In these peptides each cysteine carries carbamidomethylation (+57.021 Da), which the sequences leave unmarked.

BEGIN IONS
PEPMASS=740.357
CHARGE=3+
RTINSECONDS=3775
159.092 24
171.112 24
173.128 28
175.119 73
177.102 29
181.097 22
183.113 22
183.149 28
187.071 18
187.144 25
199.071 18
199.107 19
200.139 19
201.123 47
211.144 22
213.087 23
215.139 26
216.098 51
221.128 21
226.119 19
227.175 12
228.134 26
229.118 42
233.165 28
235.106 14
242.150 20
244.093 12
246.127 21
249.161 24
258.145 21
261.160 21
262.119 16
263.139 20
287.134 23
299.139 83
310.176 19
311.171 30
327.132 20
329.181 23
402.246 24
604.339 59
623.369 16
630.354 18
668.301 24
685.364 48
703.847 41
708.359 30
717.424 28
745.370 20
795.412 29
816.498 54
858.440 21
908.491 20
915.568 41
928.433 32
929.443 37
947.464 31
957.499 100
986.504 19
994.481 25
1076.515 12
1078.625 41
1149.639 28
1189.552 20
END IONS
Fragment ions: y3(2+) 199.107 | y4(2+) 263.139 | a2 299.139 | y2 310.176 | b2 327.132 | y12(2+) 703.847 | y15-NH3(2+) 858.440
Best candidate: YYCLNVPLRDGIDDQSYK
Chance of being right: 90%
Elemental formula: C98H147N25O32S; Explained intensity: 12%; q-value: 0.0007; Species: Homo sapiens

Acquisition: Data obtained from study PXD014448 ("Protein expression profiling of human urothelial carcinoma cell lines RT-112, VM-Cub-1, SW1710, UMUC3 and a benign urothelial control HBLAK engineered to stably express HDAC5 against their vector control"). The analysed material came from Homo sapiens. Peptides were generated by digestion with trypsin. Spectra were acquired by HCD fragmentation; the instrument was Q Exactive.